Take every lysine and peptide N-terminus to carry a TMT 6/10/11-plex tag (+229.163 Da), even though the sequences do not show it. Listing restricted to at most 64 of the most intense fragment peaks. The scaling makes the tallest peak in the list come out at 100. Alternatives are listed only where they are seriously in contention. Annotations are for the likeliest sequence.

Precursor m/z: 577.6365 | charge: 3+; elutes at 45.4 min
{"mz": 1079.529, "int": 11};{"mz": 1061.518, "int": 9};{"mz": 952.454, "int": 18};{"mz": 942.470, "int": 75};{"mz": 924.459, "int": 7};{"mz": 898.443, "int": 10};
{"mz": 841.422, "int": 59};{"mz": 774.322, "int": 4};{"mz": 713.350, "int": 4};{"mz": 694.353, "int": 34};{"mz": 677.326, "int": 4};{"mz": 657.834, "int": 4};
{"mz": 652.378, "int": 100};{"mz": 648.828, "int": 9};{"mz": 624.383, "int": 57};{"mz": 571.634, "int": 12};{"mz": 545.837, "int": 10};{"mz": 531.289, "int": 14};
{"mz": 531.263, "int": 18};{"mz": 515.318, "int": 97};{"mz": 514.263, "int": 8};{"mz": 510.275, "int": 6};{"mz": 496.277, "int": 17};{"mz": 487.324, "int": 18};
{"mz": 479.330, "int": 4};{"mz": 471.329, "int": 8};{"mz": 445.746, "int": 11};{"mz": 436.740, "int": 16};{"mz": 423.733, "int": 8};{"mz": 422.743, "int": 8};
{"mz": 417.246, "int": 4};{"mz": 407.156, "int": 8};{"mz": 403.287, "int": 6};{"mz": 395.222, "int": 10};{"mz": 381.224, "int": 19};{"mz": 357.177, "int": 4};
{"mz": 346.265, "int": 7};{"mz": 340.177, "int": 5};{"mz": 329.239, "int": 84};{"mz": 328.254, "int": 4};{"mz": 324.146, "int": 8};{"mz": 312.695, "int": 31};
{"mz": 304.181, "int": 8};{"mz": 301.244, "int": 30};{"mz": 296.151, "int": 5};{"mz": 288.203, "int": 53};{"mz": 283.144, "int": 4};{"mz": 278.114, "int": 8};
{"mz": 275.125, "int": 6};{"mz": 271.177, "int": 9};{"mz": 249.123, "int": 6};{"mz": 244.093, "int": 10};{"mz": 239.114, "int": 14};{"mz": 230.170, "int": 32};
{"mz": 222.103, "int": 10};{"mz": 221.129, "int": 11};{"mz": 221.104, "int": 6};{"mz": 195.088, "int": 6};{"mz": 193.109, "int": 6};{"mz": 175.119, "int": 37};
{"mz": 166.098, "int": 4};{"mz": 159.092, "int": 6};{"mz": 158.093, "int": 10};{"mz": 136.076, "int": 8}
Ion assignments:
175.119  y1 +R
288.203  y2 +L
417.246  y3 +E
531.289  y4 +N
694.353  y5 +Y
841.422  y6 +F
942.470  y7 +T
1079.529  y8 +H
329.239  b1 +V
515.318  b2 +W
652.378  b3 +H
395.222  b4++ +H
445.746  b5++ +T
657.834  b8++ +FYN
158.093  y1-NH3
271.177  y2-NH3
514.263  y4-NH3
677.326  y5-NH3
924.459  y7-H2O
1061.518  y8-H2O
531.263  y8-H2O++
436.740  b5-H2O++
510.275  b6-H2O++
648.828  b8-H2O++
713.350  b9-H2O++
301.244  a1
487.324  a2
624.383  a3
571.634  precursor-H2O+++
221.104  int(HT-H2O)
221.129  int(TF-CO)
239.114  int(HT)
244.093  int(NE)
249.123  int(TF)
275.125  int(HH)
278.114  int(YN)
296.151  int(WH-CO)
324.146  int(WH)
357.177  int(NEL)
407.156  int(YNE)
136.076  Imm-Y
159.092  Imm-W
230.170  tag ion
Candidates:
1. VWHHTFYNELR (0.99)
Chemical formula: C79[13C]4H116N21[15N]O19; Monoisotopic mass: 1729.8892 Da; Error: -0.9 ppm; Share of listed intensity explained: 83%; Cleavages seen: 10 of 10; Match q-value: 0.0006; Protein's organism: Drosophila melanogaster; Precursor neutral mass: 1729.888 Da; Residues the ladder does not order: none

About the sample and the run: Taxon: Drosophila melanogaster. Recorded for this sample: run type: fraction series; strain: w1118; material: thorax (skeletal muscle), male; mixed conditions: age 1 week and 8 weeks; fraction: 7. The digesting enzyme was trypsin. The instrument in this experiment was Orbitrap Fusion; ions were fragmented by HCD.